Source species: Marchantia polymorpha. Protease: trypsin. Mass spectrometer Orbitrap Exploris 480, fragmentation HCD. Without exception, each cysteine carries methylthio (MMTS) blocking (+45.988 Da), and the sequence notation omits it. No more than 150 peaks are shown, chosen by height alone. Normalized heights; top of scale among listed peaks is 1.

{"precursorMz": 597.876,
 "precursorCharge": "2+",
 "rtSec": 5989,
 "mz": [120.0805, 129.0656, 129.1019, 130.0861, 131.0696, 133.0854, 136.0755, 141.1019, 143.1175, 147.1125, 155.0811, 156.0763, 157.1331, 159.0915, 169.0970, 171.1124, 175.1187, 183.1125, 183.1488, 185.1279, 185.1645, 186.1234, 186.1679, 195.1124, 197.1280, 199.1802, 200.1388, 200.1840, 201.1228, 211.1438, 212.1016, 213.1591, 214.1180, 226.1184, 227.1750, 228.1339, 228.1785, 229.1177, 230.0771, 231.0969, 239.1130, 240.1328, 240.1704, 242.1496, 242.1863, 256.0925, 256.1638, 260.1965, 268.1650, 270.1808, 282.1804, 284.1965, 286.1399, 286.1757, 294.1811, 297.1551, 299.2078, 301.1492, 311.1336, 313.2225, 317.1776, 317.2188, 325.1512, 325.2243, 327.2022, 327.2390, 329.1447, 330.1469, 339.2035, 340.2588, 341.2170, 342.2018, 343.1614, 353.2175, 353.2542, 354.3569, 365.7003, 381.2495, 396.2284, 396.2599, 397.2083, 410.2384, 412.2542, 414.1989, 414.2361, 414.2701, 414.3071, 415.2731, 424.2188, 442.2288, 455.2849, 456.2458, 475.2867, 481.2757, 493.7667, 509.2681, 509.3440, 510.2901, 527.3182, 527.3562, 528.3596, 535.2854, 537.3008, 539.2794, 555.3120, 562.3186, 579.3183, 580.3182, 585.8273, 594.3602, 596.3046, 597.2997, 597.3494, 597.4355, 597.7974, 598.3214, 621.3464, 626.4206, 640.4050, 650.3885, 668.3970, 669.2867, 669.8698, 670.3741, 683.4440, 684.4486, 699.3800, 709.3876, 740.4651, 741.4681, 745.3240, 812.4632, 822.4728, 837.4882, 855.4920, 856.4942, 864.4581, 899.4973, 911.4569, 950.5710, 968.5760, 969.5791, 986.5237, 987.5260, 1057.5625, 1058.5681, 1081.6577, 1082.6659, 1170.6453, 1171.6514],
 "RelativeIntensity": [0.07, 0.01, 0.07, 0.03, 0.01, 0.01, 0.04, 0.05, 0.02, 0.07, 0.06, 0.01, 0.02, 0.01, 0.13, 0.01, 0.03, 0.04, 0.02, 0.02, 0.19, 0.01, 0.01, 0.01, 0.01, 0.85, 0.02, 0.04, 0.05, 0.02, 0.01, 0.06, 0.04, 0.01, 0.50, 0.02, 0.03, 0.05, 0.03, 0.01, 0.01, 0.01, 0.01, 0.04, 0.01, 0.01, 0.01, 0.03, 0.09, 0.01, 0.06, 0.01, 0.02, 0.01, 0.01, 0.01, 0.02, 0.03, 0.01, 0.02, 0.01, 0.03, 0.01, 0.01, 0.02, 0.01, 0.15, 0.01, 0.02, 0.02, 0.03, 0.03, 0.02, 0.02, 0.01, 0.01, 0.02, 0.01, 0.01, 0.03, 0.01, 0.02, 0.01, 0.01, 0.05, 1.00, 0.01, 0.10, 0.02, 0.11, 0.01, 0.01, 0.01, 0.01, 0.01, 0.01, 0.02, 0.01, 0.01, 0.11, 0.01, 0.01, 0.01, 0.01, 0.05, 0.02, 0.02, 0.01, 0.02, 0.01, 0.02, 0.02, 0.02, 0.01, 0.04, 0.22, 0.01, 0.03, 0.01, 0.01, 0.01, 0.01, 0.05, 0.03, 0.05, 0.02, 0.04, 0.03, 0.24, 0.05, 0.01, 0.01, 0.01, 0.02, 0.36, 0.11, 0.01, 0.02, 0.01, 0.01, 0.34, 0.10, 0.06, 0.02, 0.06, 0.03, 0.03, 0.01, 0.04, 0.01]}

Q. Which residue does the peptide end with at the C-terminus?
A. Lysine (K).

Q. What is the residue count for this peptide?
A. Peptide length = 12 residues.

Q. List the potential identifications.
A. LLLDGGVIPGIK (0.99)

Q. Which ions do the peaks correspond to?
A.
ion	m/z
y1-H2O+	129.1019
y1-NH3+	130.0861
int. GI-CO	143.1175
y1+	147.1125
int. PG	155.0811
int. GI	171.1124
int. IP-CO	183.1488
int. VI-CO	185.1645
int. VI-CO isotope	186.1679
a2+	199.1802
a2+ isotope	200.1840
int. LD-CO	201.1228
int. IP	211.1438
int. VI	213.1591
int. GGV	214.1180
b2+	227.1750
b2+ isotope	228.1785
int. LD	229.1177
int. DGG	230.0771
y2-H2O+	242.1863
y2+	260.1965
int. IPG	268.1650
int. GVI	270.1808
int. LDG	286.1399
y3-H2O+	299.2078
y3+	317.2188
int. GGVI	327.2022
int. DGGV	329.1447
int. DGGV isotope	330.1469
b3+	340.2588
int. LLD	342.2018
int. LDGG	343.1614
int. IPGI	381.2495
y4-H2O+	396.2599
y4+	414.2701
y4+ isotope	415.2731
b4+	455.2849
y5+	527.3562
y5+ isotope	528.3596
y6+	626.4206
a7+	640.4050
b7-H2O+	650.3885
b7+	668.3970
y7+	683.4440
y7+ isotope	684.4486
y8+	740.4651
y8+ isotope	741.4681
y9-H2O+	837.4882
y9+	855.4920
y9+ isotope	856.4942
y10-H2O+	950.5710
y10+	968.5760
y10+ isotope	969.5791
y11+	1081.6577
y11+ isotope	1082.6659

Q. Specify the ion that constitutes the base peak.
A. Peak m/z 414.2701 -> y4+: the last 4 residues (PGIK), charge 1+.

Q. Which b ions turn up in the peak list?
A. b2, b3, b4 and b7.

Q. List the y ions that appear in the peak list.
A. y1, y2, y3, y4, y5, y6, y7, y8, y9, y10 and y11.

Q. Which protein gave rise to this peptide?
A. Fructose-bisphosphate aldolase (AXG93_4324s1250, A0A176VZW8), residues 92 to 103.